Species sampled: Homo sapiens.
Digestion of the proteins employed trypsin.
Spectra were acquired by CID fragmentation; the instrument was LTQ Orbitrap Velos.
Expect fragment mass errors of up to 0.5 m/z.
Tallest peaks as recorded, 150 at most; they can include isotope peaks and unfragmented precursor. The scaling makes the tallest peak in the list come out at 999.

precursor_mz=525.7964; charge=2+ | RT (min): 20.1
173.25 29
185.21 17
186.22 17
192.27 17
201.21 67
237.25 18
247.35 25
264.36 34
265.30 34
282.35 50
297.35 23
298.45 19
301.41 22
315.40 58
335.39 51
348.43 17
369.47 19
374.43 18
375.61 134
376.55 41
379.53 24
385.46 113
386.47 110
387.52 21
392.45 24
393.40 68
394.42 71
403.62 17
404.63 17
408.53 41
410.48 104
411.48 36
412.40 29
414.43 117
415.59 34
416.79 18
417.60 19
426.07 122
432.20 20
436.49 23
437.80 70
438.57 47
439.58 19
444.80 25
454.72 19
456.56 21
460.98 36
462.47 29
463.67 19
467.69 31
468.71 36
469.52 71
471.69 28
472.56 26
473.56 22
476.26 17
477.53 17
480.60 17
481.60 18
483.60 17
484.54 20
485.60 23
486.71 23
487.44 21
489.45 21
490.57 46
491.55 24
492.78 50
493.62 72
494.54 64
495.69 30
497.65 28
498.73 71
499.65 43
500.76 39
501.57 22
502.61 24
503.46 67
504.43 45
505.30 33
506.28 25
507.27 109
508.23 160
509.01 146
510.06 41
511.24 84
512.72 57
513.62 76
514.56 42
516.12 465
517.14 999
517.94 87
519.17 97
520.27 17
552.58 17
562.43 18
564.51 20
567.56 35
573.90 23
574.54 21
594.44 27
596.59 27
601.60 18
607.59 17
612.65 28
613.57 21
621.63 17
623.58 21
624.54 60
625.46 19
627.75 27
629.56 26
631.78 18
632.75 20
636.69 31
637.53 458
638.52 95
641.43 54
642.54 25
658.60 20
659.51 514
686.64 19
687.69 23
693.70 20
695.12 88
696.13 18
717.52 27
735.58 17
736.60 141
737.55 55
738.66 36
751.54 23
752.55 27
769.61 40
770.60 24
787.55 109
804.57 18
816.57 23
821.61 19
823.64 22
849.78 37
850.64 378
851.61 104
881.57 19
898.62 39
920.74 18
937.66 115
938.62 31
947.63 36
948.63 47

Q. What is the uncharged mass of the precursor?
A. 1049.578 Da, where the mass equals 2 times (m/z − 1.00728).

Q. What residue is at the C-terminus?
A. K, that is, lysine.

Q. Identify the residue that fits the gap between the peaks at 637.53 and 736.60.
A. gap=99.07; residue=valine (V); residue mass=99.07

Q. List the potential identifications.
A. LSNVNLQEK(+6)
Probability correct: 99%

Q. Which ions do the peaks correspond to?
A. 282.35 y2, 410.48 y3, 637.53 y5, 736.60 y6, 850.64 y7, 426.07 y7(2+), 937.66 y8, 201.21 b2, 315.40 b3, 414.43 b4, 641.43 b6, 769.61 b7, 898.62 b8, 265.30 y2-17, 393.40 y3-17, 297.35 b3-18, 751.54 b7-18, 752.55 b7-17, 173.25 a2, 517.14 prec-18(2+), 411.48 y3 iso1, 415.59 b4 iso1, 638.52 y5 iso1, 642.54 b6 iso1, 737.55 y6 iso1, 770.60 b7 iso1, 851.61 y7 iso1, 938.62 y8 iso1